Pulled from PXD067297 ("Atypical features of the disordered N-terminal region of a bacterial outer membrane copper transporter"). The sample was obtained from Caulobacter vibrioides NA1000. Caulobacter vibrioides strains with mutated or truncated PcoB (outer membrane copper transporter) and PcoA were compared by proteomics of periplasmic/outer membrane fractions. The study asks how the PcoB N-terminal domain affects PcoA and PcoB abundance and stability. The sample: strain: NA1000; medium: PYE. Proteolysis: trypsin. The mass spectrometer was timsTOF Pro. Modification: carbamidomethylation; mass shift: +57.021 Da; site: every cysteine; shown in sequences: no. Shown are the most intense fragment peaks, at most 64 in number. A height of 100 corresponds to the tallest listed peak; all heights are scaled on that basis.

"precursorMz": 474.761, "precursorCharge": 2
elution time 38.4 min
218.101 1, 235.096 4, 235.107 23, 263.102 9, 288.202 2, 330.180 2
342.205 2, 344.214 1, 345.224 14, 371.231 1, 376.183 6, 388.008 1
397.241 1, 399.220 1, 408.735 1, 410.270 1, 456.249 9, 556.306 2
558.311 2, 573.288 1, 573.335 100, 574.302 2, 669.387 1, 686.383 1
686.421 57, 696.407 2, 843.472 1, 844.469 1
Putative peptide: DFIVEGLR
Estimated confidence: confident, 99%
Not ruled out: none
Theoretical neutral mass: 947.5076 Da | Explained intensity: 90% | Source protein: Polyphosphate kinase (ppk1, A0A0H3C7E3) | Location: 301-308 | Protein's organism: Caulobacter vibrioides
Explained peaks: 288.202: y2 +LR | 345.224: y3 +G | 573.335: y5 +VE | 686.421: y6 +I | 263.102: b2 +DF | 376.183: b3 +I | 456.249: y4-H2O | 556.306: y5-NH3 | 669.387: y6-NH3 | 408.735: y7-NH3++ | 235.107: a2 | 399.220: int. IVEG